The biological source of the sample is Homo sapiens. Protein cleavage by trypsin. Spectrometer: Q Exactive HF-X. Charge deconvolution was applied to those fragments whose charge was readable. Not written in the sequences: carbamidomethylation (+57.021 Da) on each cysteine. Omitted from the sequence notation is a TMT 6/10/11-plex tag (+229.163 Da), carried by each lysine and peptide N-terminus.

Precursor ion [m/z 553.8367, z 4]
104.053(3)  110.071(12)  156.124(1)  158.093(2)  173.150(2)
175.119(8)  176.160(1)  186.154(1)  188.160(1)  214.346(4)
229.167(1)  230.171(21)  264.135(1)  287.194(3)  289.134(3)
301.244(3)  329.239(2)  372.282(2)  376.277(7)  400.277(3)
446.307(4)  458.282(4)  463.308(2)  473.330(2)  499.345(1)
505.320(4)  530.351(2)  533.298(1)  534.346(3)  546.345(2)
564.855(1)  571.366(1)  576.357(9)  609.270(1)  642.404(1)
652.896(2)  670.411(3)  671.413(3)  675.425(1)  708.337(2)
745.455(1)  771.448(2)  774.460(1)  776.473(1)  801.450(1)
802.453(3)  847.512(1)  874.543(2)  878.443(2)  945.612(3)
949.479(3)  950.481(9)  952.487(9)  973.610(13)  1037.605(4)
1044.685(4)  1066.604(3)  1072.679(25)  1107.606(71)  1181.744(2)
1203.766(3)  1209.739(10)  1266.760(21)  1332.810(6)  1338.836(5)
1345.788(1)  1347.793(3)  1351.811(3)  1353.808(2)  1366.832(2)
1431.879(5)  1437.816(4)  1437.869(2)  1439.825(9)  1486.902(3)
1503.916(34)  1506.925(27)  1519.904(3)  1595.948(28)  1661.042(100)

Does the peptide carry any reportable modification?
No, there is none to report.

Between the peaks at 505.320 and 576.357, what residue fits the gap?
Observed 71.037, residue mass 71.037, matched to alanine (A).

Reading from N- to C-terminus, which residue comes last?
Lysine, written K.

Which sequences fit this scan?
TKEGVVHGVATVAEK (confident)

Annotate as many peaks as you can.
mz,ion
110.071,immonium H
230.171,tag ion
376.277,y1
505.320,y2
576.357,y3
675.425,y4
776.473,y5
847.512,y6
874.543,b4
945.612,a5
973.610,b5
1044.685,a6
1072.679,b6
1181.744,a7
1209.739,b7
1266.760,b8
1519.904,b11-H2O

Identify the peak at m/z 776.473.
That peak, m/z 776.473, is y5: the last 5 residues (TVAEK), charge 1+.

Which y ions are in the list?
y1, y2, y3, y4, y5 and y6.

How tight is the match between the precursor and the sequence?
The theoretical m/z is 553.8372, which gives an error of -0.8 ppm.

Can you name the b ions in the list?
b4, b5, b6, b7 and b8.